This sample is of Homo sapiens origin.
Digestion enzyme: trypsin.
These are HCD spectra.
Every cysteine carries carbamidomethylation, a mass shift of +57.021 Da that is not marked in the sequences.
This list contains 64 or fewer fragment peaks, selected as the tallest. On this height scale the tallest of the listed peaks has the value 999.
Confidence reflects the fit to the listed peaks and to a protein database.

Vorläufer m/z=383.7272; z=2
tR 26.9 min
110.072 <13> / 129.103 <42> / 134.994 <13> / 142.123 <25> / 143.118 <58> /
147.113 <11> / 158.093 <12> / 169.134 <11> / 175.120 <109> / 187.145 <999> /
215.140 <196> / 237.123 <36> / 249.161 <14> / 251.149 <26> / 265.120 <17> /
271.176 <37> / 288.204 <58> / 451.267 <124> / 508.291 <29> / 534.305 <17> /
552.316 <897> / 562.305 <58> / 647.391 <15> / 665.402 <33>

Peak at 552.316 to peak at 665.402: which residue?
A difference of 113.086 is observed; it matches leucine or isoleucine (L/I), residue mass 113.084.

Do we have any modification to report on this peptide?
No, nothing to report.

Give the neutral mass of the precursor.
765.440 Da, where the mass equals 2 times (m/z − 1.00728).

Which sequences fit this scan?
1. TLTYIR: confident

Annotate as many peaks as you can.
175.12 -> y1 | 288.20 -> y2 | 451.27 -> y3 | 552.32 -> y4 | 665.40 -> y5 | 215.14 -> b2 | 158.09 -> y1-NH3 | 271.18 -> y2-NH3 | 534.31 -> y4-H2O | 647.39 -> y5-H2O | 187.15 -> a2 | 237.12 -> int. TY-CO | 265.12 -> int. TY

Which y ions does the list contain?
y1, y2, y3, y4 and y5.

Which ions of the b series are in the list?
b2.

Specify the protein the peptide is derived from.
PRELI domain containing protein 3A (PRELID3A, Q96N28), residues 74 to 79.

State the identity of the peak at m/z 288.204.
At m/z 288.204: y2, corresponding to the last 2 residues (IR), charge 1+.